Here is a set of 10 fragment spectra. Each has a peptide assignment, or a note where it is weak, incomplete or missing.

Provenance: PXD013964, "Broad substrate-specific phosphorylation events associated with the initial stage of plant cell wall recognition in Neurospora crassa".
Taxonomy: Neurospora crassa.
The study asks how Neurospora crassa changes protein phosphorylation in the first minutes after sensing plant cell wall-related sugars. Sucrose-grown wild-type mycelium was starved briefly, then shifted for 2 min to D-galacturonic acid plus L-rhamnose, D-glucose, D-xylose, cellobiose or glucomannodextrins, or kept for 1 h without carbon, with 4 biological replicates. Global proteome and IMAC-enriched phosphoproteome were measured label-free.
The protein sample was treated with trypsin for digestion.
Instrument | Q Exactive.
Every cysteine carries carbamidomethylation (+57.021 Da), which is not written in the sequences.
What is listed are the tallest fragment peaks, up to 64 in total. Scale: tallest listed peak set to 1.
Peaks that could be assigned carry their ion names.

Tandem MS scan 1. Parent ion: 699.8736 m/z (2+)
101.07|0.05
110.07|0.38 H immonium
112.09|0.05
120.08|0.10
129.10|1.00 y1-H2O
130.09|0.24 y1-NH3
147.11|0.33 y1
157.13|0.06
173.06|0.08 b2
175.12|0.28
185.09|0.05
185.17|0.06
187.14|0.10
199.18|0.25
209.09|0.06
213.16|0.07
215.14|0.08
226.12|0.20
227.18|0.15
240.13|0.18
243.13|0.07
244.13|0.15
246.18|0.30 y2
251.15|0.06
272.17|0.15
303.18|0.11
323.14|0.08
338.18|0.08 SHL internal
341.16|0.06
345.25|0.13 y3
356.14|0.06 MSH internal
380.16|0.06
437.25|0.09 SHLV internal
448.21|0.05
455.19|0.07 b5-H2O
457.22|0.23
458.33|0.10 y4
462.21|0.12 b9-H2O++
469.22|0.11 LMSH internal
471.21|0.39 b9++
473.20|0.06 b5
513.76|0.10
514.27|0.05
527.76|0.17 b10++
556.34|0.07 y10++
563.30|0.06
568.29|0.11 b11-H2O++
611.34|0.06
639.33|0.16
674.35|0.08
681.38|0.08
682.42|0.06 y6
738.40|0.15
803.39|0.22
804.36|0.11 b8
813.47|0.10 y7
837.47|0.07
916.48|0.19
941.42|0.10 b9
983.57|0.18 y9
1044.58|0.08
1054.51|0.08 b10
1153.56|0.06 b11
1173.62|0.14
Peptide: GDDKGLMSHLVVK
Probability: 0.99
Competing matches: none

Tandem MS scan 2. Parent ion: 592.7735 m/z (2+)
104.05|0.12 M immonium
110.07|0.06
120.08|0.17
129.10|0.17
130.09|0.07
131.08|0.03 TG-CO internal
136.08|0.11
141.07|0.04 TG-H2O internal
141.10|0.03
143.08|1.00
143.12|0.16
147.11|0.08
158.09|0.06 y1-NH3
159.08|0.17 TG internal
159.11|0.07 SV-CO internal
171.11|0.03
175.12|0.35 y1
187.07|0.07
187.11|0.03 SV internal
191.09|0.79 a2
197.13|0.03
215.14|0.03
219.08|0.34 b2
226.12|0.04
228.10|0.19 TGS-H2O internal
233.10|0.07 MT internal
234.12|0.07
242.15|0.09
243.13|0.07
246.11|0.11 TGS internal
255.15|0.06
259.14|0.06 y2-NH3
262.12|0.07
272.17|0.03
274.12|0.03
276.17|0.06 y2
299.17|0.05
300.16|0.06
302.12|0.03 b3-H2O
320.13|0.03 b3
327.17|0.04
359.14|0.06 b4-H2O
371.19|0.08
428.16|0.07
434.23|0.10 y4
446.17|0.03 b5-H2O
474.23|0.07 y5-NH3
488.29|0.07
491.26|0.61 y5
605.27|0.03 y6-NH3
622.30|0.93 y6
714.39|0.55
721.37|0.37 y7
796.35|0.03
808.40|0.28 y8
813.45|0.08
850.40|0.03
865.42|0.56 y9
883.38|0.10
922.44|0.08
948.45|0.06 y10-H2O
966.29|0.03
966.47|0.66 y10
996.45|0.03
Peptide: SMTGSVMGGTTR
Probability: 0.99
Competing matches: none

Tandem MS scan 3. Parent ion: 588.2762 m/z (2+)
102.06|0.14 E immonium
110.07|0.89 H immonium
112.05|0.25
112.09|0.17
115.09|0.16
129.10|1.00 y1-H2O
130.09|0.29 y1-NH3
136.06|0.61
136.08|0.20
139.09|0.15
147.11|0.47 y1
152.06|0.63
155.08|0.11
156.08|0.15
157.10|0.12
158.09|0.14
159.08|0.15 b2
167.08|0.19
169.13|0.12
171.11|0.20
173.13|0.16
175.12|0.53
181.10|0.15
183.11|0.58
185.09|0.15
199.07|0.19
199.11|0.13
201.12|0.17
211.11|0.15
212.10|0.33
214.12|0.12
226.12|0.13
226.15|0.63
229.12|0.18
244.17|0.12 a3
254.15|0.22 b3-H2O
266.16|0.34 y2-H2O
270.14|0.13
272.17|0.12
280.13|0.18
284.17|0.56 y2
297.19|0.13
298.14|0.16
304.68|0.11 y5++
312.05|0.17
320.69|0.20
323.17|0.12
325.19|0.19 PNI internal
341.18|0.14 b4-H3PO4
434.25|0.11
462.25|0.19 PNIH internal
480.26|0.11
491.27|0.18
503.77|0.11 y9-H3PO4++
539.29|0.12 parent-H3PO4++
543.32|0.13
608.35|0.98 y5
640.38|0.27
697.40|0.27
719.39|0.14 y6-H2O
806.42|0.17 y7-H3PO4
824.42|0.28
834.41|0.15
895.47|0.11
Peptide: ASLS(ph)EPNIHK
Probability: 0.75
Competing matches: AS(ph)LSEPNIHK (0.25)
Positional isomers that this scan does not fully resolve.

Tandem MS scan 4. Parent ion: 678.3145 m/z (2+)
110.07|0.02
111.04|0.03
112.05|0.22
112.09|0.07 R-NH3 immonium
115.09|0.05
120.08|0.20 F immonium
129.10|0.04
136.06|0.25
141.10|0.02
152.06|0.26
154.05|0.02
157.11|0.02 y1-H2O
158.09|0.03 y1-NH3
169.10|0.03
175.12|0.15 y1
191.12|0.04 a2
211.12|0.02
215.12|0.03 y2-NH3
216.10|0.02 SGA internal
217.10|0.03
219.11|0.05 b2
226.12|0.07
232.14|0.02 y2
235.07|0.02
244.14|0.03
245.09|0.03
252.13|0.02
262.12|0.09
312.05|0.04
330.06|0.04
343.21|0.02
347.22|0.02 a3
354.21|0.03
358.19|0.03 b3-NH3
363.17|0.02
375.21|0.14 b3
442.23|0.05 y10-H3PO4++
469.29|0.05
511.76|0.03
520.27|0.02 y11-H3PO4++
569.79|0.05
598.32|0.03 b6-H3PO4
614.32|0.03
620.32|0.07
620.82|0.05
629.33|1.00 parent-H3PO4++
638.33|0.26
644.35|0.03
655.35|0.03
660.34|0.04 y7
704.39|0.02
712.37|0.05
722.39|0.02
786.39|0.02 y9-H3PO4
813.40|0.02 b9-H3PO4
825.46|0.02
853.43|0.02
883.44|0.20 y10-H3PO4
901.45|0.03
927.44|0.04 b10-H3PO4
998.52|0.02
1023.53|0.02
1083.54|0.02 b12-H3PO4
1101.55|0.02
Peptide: FARPGS(ph)SGANVGR
Probability: 0.95
Competing matches: none

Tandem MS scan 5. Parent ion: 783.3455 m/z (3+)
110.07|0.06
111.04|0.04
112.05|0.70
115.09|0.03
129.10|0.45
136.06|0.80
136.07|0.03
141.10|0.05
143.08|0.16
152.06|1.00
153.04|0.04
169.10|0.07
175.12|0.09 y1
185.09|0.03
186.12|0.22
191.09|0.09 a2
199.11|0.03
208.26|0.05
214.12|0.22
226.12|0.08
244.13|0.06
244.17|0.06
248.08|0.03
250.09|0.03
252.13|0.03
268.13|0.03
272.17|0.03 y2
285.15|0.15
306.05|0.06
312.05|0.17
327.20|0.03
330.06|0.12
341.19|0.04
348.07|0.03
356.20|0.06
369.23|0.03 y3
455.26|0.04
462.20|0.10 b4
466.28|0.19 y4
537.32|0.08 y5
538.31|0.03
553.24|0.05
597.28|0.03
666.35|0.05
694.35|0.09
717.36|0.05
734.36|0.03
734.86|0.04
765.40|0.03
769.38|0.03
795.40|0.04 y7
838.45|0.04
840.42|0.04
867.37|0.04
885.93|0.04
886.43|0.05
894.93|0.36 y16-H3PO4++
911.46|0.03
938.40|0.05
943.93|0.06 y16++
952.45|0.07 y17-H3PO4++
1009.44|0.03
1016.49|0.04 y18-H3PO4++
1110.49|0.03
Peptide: SMKDPSRPTQES(ph)EEEAPPPR
Probability: 0.80
Competing matches: SMKDPS(ph)RPTQESEEEAPPPR (0.10); SMKDPSRPT(ph)QESEEEAPPPR (0.05)
Positional isomers that this scan does not fully resolve.

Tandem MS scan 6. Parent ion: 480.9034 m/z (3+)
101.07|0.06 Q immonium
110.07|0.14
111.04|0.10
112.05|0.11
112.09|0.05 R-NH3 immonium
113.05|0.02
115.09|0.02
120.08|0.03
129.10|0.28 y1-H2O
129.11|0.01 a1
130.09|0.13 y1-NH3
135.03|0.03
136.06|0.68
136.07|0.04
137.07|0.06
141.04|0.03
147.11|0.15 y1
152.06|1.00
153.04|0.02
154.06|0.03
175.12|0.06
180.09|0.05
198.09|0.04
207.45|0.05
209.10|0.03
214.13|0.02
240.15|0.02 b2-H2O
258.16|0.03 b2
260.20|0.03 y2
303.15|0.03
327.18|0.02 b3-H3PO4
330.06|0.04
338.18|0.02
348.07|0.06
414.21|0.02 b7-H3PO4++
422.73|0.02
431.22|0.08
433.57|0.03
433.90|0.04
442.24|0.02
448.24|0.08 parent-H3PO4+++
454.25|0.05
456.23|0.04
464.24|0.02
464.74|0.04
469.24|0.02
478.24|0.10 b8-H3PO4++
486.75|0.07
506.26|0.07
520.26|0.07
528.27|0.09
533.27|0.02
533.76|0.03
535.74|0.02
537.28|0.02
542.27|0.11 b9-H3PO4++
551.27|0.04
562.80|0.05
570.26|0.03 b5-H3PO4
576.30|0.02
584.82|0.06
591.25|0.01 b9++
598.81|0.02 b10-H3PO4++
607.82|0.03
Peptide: RTS(ph)QDRTQQLK
Probability: 0.75
Competing matches: RTSQDRT(ph)QQLK (0.10); RT(ph)SQDRTQQLK (0.10)
Positional isomers that this scan does not fully resolve.

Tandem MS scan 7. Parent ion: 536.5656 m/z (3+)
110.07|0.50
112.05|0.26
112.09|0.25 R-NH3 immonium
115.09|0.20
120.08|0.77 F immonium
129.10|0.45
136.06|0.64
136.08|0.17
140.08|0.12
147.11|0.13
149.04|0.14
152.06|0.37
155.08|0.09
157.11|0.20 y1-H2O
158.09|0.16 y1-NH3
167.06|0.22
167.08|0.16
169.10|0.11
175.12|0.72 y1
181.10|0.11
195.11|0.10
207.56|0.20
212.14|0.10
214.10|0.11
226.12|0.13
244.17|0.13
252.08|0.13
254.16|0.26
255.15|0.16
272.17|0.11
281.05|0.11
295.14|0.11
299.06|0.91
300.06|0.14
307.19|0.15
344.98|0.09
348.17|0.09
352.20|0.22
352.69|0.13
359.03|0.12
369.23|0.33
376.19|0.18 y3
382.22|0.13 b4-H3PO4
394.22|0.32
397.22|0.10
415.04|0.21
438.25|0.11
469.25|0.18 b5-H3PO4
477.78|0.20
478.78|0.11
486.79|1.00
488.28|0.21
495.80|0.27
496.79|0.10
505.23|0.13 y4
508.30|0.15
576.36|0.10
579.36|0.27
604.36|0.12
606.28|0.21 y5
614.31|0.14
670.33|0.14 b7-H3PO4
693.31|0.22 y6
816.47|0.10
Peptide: RGS(ph)VSSNFSTESNR
Probability: 0.60
Competing matches: RGSVS(ph)SNFSTESNR (0.25); RGSVSS(ph)NFSTESNR (0.15)
Positional isomers that this scan does not fully resolve.

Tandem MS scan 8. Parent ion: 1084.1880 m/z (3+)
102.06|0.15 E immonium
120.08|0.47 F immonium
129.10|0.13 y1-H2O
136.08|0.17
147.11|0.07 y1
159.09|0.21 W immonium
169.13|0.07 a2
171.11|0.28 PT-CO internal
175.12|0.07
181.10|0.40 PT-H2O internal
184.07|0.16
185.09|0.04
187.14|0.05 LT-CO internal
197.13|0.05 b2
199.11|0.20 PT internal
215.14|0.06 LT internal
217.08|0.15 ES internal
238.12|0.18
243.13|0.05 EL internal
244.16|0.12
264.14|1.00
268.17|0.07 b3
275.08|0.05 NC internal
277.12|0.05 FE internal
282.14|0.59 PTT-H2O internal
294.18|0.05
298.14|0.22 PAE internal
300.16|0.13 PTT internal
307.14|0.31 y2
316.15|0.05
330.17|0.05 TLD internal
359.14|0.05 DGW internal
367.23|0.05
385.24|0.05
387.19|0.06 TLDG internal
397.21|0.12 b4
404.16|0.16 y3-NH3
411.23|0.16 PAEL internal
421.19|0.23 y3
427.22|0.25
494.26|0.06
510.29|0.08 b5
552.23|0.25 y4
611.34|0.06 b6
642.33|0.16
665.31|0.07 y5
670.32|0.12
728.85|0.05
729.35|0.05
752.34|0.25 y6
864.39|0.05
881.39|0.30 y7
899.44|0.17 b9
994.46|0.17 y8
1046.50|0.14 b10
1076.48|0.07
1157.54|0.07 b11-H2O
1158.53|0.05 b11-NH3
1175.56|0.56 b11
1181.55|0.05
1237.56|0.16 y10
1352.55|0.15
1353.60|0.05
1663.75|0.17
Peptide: VPAELTSSNFEPTTIPTLDGWIESLMNCK
Probability: 0.99
Competing matches: none

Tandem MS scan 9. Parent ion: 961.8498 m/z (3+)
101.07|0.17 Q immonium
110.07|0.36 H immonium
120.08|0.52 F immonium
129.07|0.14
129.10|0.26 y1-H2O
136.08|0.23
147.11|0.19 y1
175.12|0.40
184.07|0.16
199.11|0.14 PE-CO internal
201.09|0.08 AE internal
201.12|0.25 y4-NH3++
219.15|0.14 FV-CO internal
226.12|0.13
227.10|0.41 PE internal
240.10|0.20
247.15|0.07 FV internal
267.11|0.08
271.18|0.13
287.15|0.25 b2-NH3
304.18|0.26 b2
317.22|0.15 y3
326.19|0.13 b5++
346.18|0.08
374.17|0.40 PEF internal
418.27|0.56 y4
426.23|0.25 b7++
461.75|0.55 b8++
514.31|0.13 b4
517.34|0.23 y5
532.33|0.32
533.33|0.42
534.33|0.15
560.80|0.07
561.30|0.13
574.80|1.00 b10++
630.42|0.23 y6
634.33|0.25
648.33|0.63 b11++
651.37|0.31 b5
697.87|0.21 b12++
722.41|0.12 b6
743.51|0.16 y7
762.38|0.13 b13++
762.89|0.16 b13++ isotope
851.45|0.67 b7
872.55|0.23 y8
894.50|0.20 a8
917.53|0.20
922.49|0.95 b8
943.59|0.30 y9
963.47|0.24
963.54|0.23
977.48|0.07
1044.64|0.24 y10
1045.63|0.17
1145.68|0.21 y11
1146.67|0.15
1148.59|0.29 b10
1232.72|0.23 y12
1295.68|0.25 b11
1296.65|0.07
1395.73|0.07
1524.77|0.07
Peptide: FRPIHAEAPEFVEQSTTAEILVTGIK
Probability: 0.99
Competing matches: none

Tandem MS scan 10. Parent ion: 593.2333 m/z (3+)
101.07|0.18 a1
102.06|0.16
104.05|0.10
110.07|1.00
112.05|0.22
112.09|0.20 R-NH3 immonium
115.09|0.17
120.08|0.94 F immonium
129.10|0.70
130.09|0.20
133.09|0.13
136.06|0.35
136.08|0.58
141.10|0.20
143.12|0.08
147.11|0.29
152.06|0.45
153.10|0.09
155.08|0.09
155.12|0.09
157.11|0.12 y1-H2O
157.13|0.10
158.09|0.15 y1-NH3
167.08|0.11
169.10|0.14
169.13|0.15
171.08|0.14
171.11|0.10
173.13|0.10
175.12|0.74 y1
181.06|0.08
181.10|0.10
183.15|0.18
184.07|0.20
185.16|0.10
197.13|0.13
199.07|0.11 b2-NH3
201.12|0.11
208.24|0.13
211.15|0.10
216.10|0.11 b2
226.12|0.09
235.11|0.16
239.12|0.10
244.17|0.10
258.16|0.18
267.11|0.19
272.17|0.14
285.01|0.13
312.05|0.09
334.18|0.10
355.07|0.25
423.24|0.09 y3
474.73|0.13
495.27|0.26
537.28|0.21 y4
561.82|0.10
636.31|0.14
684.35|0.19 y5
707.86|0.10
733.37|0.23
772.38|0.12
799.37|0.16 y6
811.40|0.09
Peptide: QSS(ph)NTS(ph)LTDFNTFR
Probability: 0.25
Competing matches: QSSNTS(ph)LT(ph)DFNTFR (0.15); QSS(ph)NTSLT(ph)DFNTFR (0.15); QSSNT(ph)S(ph)LTDFNTFR (0.10)
Positional isomers that this scan does not fully resolve.